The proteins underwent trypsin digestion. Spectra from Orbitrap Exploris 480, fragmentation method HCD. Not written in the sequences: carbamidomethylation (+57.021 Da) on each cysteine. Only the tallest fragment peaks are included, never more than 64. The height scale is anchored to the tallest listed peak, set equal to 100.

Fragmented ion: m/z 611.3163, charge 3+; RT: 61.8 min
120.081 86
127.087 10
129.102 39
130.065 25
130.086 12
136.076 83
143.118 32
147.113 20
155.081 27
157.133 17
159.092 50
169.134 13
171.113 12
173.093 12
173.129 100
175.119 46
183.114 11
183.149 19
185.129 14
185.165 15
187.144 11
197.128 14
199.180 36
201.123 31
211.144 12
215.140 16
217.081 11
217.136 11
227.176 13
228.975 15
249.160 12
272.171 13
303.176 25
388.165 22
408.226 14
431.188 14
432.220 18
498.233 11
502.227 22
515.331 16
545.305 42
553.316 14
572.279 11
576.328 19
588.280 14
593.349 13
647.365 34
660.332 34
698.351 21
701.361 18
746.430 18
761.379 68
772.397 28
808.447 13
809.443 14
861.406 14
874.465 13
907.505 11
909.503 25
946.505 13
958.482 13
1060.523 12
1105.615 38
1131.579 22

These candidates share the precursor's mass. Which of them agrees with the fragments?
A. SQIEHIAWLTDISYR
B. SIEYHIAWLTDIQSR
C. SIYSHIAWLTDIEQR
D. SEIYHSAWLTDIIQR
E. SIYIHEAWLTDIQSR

C; SIYSHIAWLTDIEQR. b and y ions with a match: 1 for A, 2 for B, 13 for C, 4 for D and 2 for E.

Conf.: confident
Annotation: {"a2": 173.129, "immonium Y": 136.076, "y6": 761.379, "immonium W": 159.092, "y1": 175.119, "y4": 545.305, "y5": 660.332, "b2": 201.123, "b7": 772.397, "y2": 303.176, "y9": 1131.579, "b6": 701.361, "y3": 432.220, "internal-IA-CO": 157.133, "internal-LT": 215.140, "b5": 588.280, "internal-LT-H2O": 197.128, "internal-IA": 185.129, "y7": 874.465, "b8": 958.482, "b2-H2O": 183.114, "internal-TD": 217.081, "internal-LT-CO": 187.144}